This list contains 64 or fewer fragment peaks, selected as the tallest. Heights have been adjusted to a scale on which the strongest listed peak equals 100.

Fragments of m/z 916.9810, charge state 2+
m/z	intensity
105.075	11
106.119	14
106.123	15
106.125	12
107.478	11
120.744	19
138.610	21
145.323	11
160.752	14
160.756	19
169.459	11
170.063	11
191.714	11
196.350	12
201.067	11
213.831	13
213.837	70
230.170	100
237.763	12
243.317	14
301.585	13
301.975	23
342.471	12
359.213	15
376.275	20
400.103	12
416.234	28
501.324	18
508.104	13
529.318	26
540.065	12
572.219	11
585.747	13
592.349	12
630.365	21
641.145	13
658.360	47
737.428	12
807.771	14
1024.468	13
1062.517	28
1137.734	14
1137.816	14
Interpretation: (+229.16)-EGLELPEDESEK(+229.16)
Confidence: very high, 99%
PTMs: a TMT 6/10/11-plex tag on the N-terminus and a TMT 6/10/11-plex tag on K12 | Calculated mass: 1831.9457 Da | Share of listed intensity explained: 39% | Bond coverage: 7 of 11 | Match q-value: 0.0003 | From protein: Heat shock protein 83 (Hsp83, P02828) | Location: 532-543 | Precursor neutral mass: 1831.947 Da | Stretches of unproven order: P6-E9, S10-E11
Fragment ions:
105.075	11	unassigned
106.119	14	unassigned
106.123	15	unassigned
106.125	12	unassigned
107.478	11	unassigned
120.744	19	unassigned
138.610	21	unassigned
145.323	11	unassigned
160.752	14	unassigned
160.756	19	unassigned
169.459	11	unassigned
170.063	11	unassigned
191.714	11	unassigned
196.350	12	unassigned
201.067	11	unassigned
213.831	13	unassigned
213.837	70	unassigned
230.170	100	cleaved tag
237.763	12	unassigned
243.317	14	unassigned
301.585	13	unassigned
301.975	23	unassigned
342.471	12	unassigned
359.213	15	b1
376.275	20	y1
400.103	12	unassigned
416.234	28	b2
501.324	18	a3
508.104	13	unassigned
529.318	26	b3
540.065	12	unassigned
572.219	11	unassigned
585.747	13	unassigned
592.349	12	y3
630.365	21	a4
641.145	13	unassigned
658.360	47	b4
737.428	12	unassigned
807.771	14	unassigned
1024.468	13	unassigned
1062.517	28	y7
1137.734	14	unassigned
1137.816	14	unassigned

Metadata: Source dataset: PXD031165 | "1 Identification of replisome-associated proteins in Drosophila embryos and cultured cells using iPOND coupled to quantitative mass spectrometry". The sample comes from Drosophila melanogaster. Recorded for this sample: material: whole embryos; time: 3-5 h after egg laying (post-MZT); extract: iPOND streptavidin pull-down of EdU-labelled nascent chromatin; multiplexed conditions: EdU pulse and thymidine chase replicates. Cleavage enzyme: trypsin. Acquired with HCD fragmentation.